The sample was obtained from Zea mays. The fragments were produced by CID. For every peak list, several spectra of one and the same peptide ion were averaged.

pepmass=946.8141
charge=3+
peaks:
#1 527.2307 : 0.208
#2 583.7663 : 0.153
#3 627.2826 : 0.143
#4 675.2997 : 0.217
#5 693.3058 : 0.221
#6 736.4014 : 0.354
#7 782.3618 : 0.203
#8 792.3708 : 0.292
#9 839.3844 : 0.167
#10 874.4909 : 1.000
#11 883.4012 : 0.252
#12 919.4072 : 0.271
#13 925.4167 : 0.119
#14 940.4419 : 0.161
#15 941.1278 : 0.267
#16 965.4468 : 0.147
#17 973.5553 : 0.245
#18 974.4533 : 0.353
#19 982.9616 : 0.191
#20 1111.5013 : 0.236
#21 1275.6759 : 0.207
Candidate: HC(cam)PNALVNM(ox)ISNPVNSTVPIAAEVFK, very likely, 90%
Molecular formula: C124H200N34O38S2
Calculated monoisotopic mass: 2837.4204 Da
Peak identities: 874.4909 -> y8 | 973.5553 -> y9 | 1275.6759 -> y12 | 736.4014 -> y14(2+) | 693.3058 -> b6 | 792.3708 -> b7 | 527.2307 -> b9(2+) | 583.7663 -> b10(2+) | 627.2826 -> b11(2+) | 782.3618 -> b14(2+) | 839.3844 -> b15(2+) | 982.9616 -> b18(2+) | 675.2997 -> b6-H2O | 941.1278 -> parent-NH3(3+)